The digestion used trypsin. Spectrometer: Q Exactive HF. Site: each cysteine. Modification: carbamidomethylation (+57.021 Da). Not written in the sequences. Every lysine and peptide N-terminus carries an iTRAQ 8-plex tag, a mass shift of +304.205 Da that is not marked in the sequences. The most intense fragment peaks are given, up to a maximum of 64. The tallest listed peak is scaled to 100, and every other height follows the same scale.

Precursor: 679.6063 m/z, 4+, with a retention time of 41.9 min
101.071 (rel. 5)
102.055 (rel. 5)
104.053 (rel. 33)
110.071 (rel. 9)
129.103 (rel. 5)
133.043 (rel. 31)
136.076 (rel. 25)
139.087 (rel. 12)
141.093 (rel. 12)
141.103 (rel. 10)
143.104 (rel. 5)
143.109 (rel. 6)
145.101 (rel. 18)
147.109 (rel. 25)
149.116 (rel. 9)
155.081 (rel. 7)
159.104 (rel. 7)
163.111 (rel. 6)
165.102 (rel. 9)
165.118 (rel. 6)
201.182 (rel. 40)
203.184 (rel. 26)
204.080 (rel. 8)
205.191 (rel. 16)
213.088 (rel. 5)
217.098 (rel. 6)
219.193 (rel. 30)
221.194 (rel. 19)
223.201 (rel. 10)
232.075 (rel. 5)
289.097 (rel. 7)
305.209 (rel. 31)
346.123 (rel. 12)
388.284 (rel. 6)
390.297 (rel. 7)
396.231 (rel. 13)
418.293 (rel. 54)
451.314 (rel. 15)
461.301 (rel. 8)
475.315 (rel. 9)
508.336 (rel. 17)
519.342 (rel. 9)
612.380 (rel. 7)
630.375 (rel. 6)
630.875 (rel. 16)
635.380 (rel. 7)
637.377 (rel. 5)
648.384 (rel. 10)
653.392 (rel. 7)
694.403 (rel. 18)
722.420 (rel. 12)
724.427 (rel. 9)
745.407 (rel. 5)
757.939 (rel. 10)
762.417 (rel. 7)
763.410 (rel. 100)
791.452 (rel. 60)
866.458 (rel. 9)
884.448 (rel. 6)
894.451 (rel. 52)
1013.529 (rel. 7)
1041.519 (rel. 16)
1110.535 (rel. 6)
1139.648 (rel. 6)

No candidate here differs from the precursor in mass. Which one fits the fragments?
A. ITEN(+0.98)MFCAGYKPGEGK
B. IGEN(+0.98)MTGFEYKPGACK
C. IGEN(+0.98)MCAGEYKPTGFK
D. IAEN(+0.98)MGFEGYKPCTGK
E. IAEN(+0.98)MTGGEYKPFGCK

A - ITEN(+0.98)MFCAGYKPGEGK.

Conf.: 0.99
Labelled peaks:
m/z 102.055: imm(E)
m/z 104.053: imm(M)
m/z 133.043: imm(C(cam))
m/z 136.076: imm(Y)
m/z 155.081: int PG
m/z 204.080: int CA-28
m/z 232.075: int CA
m/z 289.097: int CAG
m/z 305.209: intact tag
m/z 346.123: int TEN(+0.98)
m/z 390.297: a1
m/z 396.231: y5(2+)
m/z 418.293: b1
m/z 451.314: y1
m/z 508.336: y2
m/z 519.342: b2
m/z 612.380: y6(2+)
m/z 630.375: b3-18
m/z 637.377: y3
m/z 648.384: b3
m/z 653.392: int GYK
m/z 694.403: y4
m/z 722.420: y8(2+)
m/z 724.427: int AGYK
m/z 757.939: y9(2+)
m/z 763.410: b4
m/z 791.452: y5
m/z 866.458: a5
m/z 894.451: b5
m/z 1013.529: a6
m/z 1041.519: b6